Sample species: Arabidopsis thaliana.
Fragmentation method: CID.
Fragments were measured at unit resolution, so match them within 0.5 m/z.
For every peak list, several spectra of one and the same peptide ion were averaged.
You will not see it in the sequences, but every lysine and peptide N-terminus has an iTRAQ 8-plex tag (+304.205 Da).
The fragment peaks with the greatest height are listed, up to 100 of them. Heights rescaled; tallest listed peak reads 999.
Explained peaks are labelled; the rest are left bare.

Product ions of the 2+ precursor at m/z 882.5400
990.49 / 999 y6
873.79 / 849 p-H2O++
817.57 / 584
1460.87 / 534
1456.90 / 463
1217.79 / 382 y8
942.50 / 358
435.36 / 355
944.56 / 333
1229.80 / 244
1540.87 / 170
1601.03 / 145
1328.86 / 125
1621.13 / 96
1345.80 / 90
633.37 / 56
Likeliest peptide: ELINPSIEIK - toss-up, 60%